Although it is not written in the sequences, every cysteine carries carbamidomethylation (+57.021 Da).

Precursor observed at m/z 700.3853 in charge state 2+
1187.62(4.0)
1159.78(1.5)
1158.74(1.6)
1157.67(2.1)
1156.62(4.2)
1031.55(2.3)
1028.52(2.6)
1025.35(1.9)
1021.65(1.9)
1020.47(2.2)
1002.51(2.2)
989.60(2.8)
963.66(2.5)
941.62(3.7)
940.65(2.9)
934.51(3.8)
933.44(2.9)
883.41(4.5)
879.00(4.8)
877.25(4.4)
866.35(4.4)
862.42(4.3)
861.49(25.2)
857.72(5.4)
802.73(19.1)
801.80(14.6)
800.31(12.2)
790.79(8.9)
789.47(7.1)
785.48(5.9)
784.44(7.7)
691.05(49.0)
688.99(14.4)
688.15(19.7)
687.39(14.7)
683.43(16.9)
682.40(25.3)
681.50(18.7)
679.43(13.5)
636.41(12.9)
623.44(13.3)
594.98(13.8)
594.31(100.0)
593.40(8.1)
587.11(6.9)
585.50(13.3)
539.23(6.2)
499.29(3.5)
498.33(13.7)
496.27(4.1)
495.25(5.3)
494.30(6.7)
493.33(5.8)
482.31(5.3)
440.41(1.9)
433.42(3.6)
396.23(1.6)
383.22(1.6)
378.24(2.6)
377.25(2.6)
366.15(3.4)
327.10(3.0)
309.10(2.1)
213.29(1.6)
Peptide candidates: no peptide assigned

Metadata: The sample is from Homo sapiens. Recorded for this sample: strain: Flp-In T-REx 293; material: cells; time: 3 h induction. Enzymatic digestion was performed using trypsin. Instrument | LTQ Orbitrap Elite. Fragments were measured at unit resolution, so match them within 0.5 m/z.